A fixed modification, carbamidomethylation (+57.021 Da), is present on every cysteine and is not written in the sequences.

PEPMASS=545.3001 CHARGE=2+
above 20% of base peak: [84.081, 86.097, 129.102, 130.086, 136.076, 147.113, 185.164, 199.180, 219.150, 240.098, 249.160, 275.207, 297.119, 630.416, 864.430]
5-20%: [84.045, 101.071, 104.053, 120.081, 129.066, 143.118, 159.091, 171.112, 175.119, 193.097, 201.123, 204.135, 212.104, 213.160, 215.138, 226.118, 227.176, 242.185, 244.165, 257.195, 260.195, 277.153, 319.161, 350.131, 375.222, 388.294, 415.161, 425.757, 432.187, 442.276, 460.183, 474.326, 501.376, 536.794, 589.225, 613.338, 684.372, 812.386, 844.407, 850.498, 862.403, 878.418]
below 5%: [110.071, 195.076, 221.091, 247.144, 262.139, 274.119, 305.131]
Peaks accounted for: 147.113 is y1, 275.207 is y2, 388.294 is y3, 501.376 is y4, 630.416 is y5, 850.498 is y7, 425.757 is y7 2+, 240.098 is b2, 297.119 is b3, 460.183 is b4, 589.225 is b5, 129.102 is y1-H2O, 130.086 is y1-NH3, 257.195 is y2-H2O, 84.045 is a1, 212.104 is a2, 432.187 is a4, 193.097 is int(GY-CO), 199.180 is int(LL-CO), 221.091 is int(GY), 227.176 is int(LL), 242.185 is int(LK), 350.131 is int(GYE), 84.081 is Imm-K-NH3, 86.097 is Imm-L/I, 101.071 is Imm-Q, 136.076 is Imm-Y
Peptide matches:
1. (pyro)-QQGYELLKK [confident, 99%]
Modified residues: cyclisation to pyroglutamate on the N-terminus
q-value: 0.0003
Protein match: Proteasome subunit beta (PSYICH_LOCUS4045, A0A9P0CL60)
Location: 154-162
Precursor neutral mass: 1088.586 Da
Order taken from the database: Q1-Q2

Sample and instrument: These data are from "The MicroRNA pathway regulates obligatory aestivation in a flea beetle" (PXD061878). This one is from Psylliodes chrysocephalus. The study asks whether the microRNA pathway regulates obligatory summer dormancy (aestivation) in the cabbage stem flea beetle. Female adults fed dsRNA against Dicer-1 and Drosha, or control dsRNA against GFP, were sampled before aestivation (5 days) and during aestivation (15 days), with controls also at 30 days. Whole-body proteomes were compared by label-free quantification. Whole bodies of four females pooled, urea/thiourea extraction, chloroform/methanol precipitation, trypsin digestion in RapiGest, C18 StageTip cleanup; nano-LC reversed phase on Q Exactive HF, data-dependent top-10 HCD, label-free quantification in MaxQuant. Experimental condition: material: whole body, adult females (pool of 4). The protease used was trypsin. Ions fragmented via HCD.